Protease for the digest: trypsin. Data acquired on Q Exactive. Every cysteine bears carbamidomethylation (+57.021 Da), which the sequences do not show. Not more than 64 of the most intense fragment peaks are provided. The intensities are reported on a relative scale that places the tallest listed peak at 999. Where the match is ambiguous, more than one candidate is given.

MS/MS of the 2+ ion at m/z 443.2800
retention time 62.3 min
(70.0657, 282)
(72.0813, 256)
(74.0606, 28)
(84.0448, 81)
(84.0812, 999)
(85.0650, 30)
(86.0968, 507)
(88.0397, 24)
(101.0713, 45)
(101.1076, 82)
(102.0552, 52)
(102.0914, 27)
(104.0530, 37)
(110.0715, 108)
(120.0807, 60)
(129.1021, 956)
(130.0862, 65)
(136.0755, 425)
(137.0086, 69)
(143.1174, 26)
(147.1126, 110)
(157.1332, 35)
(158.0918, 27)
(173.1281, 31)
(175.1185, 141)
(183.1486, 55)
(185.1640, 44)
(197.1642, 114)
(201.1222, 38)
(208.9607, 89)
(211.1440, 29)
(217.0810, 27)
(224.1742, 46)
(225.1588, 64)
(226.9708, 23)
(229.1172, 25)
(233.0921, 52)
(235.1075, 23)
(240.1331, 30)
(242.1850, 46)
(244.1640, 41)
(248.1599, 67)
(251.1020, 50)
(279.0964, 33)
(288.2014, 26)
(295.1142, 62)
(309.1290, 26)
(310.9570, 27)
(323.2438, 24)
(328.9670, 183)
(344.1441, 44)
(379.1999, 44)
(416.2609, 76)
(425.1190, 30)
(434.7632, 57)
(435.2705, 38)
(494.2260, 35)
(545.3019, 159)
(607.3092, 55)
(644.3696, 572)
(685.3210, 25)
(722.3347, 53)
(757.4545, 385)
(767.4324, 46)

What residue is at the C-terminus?
Arginine, symbol R.

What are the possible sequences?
{"KLVEQLR": "99%"}

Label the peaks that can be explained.
72.08 → Imm-V
84.04 → Imm-E-H2O
84.08 → Imm-K-NH3
86.10 → Imm-L/I
101.07 → Imm-Q
101.11 → a_1+
102.06 → Imm-E
158.09 → y_1-NH3+
175.12 → y_1+
224.17 → b_2-H2O+
225.16 → b_2-NH3+
242.19 → b_2+
288.20 → y_2+
323.24 → b_3-H2O+
416.26 → y_3+
434.76 → precursor-NH3++
545.30 → y_4+
644.37 → y_5+
757.45 → y_6+
Likely co-fragmented peptide: YDIDMTK [z=2] - y_1+ 147.11, y_2+ 248.16, b_2+ 279.10, y_3+ 379.20, y_4+ 494.23, y_5+ 607.31, y_6+ 722.33